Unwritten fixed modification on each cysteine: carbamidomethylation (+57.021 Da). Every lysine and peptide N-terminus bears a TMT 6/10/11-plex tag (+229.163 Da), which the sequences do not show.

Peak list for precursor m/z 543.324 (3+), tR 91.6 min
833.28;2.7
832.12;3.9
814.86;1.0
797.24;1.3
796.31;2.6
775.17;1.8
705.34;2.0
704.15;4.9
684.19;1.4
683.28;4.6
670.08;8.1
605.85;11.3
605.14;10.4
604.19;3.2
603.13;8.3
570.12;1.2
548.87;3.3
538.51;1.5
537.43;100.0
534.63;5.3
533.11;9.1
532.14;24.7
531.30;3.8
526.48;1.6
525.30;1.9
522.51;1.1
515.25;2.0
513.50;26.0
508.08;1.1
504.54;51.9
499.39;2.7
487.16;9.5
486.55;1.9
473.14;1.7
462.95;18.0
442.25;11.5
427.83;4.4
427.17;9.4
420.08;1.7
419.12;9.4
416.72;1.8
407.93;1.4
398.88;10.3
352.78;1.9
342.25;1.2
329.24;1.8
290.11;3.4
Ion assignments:
290.11	y2
419.12	y3
532.14	y4
603.13	y5
704.15	y6
832.12	y8
683.28	b4
796.31	b5
398.88	b5++
427.17	b6++
462.95	b7++
513.50	b8++
548.87	b9++
605.85	b10++
670.08	b11++
504.54	b8-H2O++
537.43	prec-H2O+++
420.08	y3 iso1
533.11	y4 iso1
604.19	y5 iso1
684.19	b4 iso1
705.34	y6 iso1
797.24	b5 iso1
Candidates:
- NLLLLGATAIEDR | 0.99
Chemical formula: C69[13C]4H127N18[15N]O22
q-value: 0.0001
Taxon: Mus musculus
Neutral mass: 1626.950 Da
Order not shown by the fragments: N1-L4, D12-R13

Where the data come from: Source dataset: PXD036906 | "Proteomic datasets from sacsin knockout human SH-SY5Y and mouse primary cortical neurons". The sample originates from Mus musculus. Cleaved with trypsin. Fragmentation: CID. Fragment m/z values are accurate only to about 0.5.